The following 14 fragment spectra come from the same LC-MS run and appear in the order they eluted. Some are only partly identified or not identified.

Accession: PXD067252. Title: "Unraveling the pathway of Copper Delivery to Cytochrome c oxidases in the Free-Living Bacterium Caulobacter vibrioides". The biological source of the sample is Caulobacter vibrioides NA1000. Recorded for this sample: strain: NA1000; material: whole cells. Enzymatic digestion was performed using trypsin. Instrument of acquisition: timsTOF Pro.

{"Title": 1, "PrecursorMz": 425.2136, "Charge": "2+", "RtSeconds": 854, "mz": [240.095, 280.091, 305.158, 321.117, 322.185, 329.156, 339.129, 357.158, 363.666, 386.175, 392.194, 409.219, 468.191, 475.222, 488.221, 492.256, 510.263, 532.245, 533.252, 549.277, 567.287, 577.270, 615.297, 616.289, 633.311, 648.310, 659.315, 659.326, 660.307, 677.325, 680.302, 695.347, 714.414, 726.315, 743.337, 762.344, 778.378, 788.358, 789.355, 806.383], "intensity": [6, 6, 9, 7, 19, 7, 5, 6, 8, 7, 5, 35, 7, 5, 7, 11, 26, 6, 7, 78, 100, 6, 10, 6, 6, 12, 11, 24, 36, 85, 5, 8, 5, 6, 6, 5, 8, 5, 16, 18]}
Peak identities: no assignments
Proposed peptides: no peptide assigned

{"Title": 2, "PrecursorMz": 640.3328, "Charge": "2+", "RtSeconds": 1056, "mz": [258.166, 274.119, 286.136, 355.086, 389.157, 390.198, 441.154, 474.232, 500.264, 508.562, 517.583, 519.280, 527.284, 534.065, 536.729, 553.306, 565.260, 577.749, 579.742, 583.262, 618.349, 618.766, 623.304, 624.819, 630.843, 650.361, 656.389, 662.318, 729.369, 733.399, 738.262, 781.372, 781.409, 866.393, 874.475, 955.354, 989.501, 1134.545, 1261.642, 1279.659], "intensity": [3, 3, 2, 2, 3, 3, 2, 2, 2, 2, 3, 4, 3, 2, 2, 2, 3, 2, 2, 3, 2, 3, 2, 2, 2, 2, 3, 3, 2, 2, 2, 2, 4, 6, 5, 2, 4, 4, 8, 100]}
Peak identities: 519.280 = y5; 618.349 = y6 +V; 781.409 = y7 +Y; 662.318 = b6; 874.475 = b8 +VI; 989.501 = b9 +N[Deamidated]; 1134.545 = y11-17; 1279.659 = parent
Proposed peptides:
#1 KAGNQYVIN[Deamidated]GSK (confidence 65%)
#2 anything else (confidence 35%)

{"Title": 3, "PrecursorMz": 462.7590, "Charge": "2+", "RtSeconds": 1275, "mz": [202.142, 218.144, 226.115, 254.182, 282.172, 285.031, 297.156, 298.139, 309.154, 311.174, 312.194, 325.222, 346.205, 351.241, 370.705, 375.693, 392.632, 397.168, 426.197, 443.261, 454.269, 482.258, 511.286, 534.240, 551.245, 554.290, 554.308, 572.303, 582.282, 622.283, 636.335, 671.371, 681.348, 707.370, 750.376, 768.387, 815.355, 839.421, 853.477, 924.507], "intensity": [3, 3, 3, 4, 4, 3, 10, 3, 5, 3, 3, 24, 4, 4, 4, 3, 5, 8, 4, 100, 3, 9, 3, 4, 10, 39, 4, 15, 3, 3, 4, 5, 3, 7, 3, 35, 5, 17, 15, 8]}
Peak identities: 346.205 = y4; 443.261 = y5 +P; 572.303 = y6 +E; 671.371 = y7 +V; 370.705 = y8(2+) +S[Dehydrated]; 853.477 = y9 +L; 482.258 = b5; 636.335 = b7 +PG; 707.370 = b8 +A; 554.290 = y6-18; 454.269 = a5; 297.156 = int PGAA; 298.139 = int S[Dehydrated]VE
Proposed peptides:
#1 ALS[Dehydrated]VEPGAAK (confidence 90%)

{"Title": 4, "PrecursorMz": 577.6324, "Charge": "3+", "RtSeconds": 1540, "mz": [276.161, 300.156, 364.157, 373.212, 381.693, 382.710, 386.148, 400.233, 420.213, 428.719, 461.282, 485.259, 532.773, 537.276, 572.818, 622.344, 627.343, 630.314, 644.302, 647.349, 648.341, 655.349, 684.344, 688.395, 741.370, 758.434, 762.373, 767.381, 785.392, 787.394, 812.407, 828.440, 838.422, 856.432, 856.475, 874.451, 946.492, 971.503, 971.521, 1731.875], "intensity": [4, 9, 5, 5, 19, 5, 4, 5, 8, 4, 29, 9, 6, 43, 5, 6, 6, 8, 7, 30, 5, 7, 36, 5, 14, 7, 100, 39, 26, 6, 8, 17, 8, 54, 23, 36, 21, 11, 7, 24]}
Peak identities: 276.161 = y2 +TR; 461.282 = y4 +GK; 647.349 = y6 +AD; 762.373 = y7 +D; 381.693 = y7(2+); 946.492 = y9 +AI; 537.276 = b5; 684.344 = b6 +F; 785.392 = b7 +T; 856.432 = b8 +A; 428.719 = b8(2+); 485.259 = b9(2+) +I; 630.314 = y6-17; 767.381 = b7-18; 838.422 = b8-18; 828.440 = a8; 300.156 = int AID
Proposed peptides:
#1 RPAPDFTAIDADGKTR (confidence 99%)

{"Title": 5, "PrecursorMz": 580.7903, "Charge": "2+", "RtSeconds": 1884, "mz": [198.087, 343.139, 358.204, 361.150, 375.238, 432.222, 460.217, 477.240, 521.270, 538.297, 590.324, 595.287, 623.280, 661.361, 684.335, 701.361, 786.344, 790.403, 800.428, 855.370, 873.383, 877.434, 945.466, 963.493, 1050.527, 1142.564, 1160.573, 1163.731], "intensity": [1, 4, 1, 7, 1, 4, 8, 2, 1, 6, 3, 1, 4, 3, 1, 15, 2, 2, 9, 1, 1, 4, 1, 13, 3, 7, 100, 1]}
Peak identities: 375.238 = y3 +SLR; 538.297 = y4 +Y; 701.361 = y5 +Y; 800.428 = y6 +V; 963.493 = y7 +Y; 198.087 = b2 +QS[Dehydrated]; 361.150 = b3 +Y; 460.217 = b4 +V; 623.280 = b5 +Y; 786.344 = b6 +Y; 873.383 = b7 +S; 358.204 = y3-17; 521.270 = y4-17; 684.335 = y5-17; 343.139 = b3-18; 855.370 = b7-18; 432.222 = a4; 595.287 = a5; 1160.573 = parent
Proposed peptides:
#1 QS[Dehydrated]YVYYSLR (confidence 75%)
#2 anything else (confidence 25%)

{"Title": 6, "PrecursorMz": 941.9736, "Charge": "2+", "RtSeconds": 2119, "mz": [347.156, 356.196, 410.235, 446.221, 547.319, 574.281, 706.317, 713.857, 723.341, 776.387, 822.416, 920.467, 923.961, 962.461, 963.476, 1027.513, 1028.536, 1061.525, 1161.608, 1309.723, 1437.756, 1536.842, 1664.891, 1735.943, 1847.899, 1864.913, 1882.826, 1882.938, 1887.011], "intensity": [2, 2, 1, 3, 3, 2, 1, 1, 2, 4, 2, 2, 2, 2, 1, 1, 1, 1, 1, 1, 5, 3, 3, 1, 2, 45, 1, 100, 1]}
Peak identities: 547.319 = y5; 776.387 = y8 +GGD; 962.461 = y9 +W; 1061.525 = y10 +V; 713.857 = y13(2+) +HEV; 356.196 = b4; 723.341 = b7 +THE; 822.416 = b8 +V; 706.317 = b7-17; 574.281 = b11-17(2+); 1882.938 = parent
Proposed peptides:
#1 QGAVTHEVVWGGDASITR (confidence 90%)

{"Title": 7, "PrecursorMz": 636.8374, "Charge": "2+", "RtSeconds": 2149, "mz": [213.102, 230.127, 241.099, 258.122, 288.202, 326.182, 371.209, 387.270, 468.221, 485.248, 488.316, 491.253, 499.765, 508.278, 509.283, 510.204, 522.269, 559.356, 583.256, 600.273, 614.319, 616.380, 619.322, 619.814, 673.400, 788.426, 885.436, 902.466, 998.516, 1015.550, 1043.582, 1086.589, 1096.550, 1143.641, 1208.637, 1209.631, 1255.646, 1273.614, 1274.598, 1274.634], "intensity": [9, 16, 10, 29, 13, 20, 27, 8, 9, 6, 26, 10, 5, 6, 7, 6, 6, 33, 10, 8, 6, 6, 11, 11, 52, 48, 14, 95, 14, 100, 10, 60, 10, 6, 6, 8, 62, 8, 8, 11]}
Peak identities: 288.202 = y2 +LR; 387.270 = y3 +V; 488.316 = y4 +T; 559.356 = y5 +A; 673.400 = y6 +N; 788.426 = y7 +D; 902.466 = y8 +N; 1015.550 = y9 +L; 508.278 = y9(2+); 1086.589 = y10 +A; 258.122 = b2 +WA; 371.209 = b3 +L; 485.248 = b4 +N; 600.273 = b5 +D; 885.436 = y8-17; 998.516 = y9-17; 499.765 = y9-17(2+); 468.221 = b4-17; 583.256 = b5-17; 230.127 = a2
Proposed peptides:
#1 WALNDNATVLR (confidence 99%)

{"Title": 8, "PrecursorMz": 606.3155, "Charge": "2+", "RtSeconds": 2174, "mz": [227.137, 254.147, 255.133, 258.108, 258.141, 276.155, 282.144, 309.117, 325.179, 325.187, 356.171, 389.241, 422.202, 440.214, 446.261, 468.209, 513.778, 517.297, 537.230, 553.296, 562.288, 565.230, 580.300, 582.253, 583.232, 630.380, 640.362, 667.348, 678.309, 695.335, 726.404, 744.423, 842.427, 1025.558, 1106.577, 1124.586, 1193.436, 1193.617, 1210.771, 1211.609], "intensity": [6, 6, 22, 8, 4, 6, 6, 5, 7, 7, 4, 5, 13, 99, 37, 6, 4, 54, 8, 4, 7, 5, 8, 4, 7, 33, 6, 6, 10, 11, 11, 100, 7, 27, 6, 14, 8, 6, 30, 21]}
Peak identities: 276.155 = y2 +EK; 389.241 = y3 +I; 446.261 = y4 +G; 517.297 = y5 +A; 630.380 = y6 +L; 744.423 = y7 +N; 1025.558 = y10 +D[Dehydrated]AL; 468.209 = b5; 582.253 = b6 +N; 695.335 = b7 +L; 258.141 = y2-18; 726.404 = y7-18; 565.230 = b6-17; 678.309 = b7-17; 440.214 = a5; 282.144 = int D[Dehydrated]AL
Proposed peptides:
#1 DAD[Dehydrated]ALNLAGIEK (confidence 80%)
#2 D[Dehydrated]ADALNLAGIEK (confidence 5%)
#3 anything else (confidence 15%)

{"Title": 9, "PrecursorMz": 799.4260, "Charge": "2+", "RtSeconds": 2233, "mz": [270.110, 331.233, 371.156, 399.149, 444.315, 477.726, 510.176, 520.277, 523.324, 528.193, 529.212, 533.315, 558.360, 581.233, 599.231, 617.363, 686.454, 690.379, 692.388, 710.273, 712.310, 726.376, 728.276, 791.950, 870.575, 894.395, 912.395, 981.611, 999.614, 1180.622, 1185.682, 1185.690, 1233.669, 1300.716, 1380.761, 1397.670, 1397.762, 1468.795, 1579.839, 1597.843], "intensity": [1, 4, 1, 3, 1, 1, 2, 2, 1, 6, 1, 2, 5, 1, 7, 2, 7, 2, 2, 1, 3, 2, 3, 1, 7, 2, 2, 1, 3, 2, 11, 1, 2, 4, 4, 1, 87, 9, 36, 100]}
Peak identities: 331.233 = y3 +LAK; 444.315 = y4 +L; 558.360 = y5 +N; 686.454 = y6 +K; 870.575 = y8 +AL; 999.614 = y9 +E; 1185.682 = y11 +GE; 1300.716 = y12 +D; 1397.762 = y13 +P; 1468.795 = y14 +A; 599.231 = b6; 728.276 = b7 +E; 912.395 = b9 +AL; 726.376 = b14(2+); 981.611 = y9-18; 690.379 = y13-18(2+); 1597.843 = parent; 270.110 = int PDG; 399.149 = int PDGE; 528.193 = int PDGEE
Proposed peptides:
#1 EAPDGEEALKNLLAK (confidence 99%)

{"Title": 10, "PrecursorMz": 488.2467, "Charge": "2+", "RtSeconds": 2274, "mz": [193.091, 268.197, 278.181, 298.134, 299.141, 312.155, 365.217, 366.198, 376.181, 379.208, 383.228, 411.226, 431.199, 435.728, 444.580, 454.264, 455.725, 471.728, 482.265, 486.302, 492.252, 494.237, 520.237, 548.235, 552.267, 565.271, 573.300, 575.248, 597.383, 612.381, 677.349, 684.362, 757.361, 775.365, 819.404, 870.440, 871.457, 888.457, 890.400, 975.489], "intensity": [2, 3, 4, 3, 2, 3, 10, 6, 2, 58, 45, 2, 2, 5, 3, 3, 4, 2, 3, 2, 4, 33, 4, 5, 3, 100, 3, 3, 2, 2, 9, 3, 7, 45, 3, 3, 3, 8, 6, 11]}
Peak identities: 379.208 = y3 +FGR; 494.237 = y4 +D; 565.271 = y5 +A; 298.134 = b3 +DIS[Dehydrated]; 411.226 = b4 +L; 482.265 = b5 +A; 383.228 = a4; 454.264 = a5; 975.489 = parent
Proposed peptides:
#1 DIS[Dehydrated]LADFGR (confidence 50%)
#2 D[Dehydrated]ISLADFGR (confidence 30%)
#3 anything else (confidence 20%)

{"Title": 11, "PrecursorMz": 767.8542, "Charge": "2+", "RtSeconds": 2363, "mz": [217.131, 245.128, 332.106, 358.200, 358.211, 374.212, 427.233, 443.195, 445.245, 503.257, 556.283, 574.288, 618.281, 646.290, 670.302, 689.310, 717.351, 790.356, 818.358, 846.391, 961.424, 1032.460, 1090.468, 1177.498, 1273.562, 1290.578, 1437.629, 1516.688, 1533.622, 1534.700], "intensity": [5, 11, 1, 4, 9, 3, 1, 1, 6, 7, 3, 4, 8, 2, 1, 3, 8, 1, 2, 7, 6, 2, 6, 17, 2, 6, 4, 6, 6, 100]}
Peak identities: 374.212 = y3 +QAR; 503.257 = y4 +E; 618.281 = y5 +D; 717.351 = y6 +V; 846.391 = y7 +E; 961.424 = y8 +D; 1090.468 = y9 +E; 1177.498 = y10 +S; 1290.578 = y11 +L; 1437.629 = y12 +F; 245.128 = b2 +PF; 358.211 = b3 +L; 445.245 = b4 +S; 574.288 = b5 +E; 689.310 = b6 +D; 818.358 = b7 +E; 1032.460 = b9 +VD; 1273.562 = y11-17; 427.233 = b4-18; 556.283 = b5-18; 217.131 = a2; 790.356 = a7; 1534.700 = parent; 332.106 = int SED
Proposed peptides:
#1 PFLSEDEVDEQAR (confidence 99%)

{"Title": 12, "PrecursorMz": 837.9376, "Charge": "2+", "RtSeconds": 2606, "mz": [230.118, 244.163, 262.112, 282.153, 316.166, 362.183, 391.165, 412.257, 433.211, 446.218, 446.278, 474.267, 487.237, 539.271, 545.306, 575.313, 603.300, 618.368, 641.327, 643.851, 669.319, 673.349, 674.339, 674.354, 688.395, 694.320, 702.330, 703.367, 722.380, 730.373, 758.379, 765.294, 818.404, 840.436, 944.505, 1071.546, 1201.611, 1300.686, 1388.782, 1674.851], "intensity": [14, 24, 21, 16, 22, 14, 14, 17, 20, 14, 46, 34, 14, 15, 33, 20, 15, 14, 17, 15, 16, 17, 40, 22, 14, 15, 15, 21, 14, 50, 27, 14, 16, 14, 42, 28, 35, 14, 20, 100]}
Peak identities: 244.163 = y2 +PK; 944.505 = y8; 1201.611 = y11 +Q[Deamidated]AG; 1300.686 = y12 +V; 474.267 = b5; 674.354 = b7 +Q[Deamidated]A; 446.278 = a5
Proposed peptides:
#1 LGGFVQ[Deamidated]AGPDFIDIPK (confidence 75%)
#2 anything else (confidence 25%)

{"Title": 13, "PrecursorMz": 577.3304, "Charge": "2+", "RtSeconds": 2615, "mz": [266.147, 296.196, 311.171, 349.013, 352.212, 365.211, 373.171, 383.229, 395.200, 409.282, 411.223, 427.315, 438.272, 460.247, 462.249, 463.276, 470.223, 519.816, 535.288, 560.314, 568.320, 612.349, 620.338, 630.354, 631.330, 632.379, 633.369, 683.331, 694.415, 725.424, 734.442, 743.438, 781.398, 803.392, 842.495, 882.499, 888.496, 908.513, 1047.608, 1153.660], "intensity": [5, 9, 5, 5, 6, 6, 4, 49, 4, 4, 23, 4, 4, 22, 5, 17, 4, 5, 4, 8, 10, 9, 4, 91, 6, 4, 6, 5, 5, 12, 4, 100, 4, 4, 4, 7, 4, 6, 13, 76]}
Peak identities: 460.247 = y4; 630.354 = y6 +GL; 743.438 = y7 +L; 842.495 = y8 +V; 463.276 = y9(2+) +T[Dehydrated]; 519.816 = y10(2+) +L; 411.223 = b4; 694.415 = b7 +LGL; 612.349 = y6-18; 725.424 = y7-18; 908.513 = y9-17; 383.229 = a4; 568.320 = parent-18(2+); 1153.660 = parent; 296.196 = int LT[Dehydrated]V; 409.282 = int LT[Dehydrated]VL
Proposed peptides:
#1 DLT[Dehydrated]VLGLGLDR (confidence 40%)
#2 anything else (confidence 60%)

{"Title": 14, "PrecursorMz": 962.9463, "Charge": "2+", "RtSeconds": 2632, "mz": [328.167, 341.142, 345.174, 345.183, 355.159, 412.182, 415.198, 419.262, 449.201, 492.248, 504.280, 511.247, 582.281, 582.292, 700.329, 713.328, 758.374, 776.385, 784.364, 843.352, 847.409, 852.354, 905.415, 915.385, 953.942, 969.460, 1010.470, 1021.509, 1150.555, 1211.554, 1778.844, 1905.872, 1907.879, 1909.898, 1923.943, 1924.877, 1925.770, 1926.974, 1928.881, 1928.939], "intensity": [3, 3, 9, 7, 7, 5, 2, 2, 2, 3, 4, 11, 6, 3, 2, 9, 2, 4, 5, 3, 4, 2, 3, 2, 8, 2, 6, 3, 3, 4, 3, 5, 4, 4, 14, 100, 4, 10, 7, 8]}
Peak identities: 504.280 = y4; 847.409 = y7 +N[Deamidated]LD; 1010.470 = y8 +Y; 355.159 = b4; 412.182 = b5 +G; 511.247 = b6 +V; 582.292 = b7 +A; 713.328 = b8 +M; 784.364 = b9 +A; 953.942 = parent-18(2+); 1924.877 = parent; 341.142 = int PDAG
Proposed peptides:
#1 APDAGVAMAMYN[Deamidated]LDESIR (confidence 90%)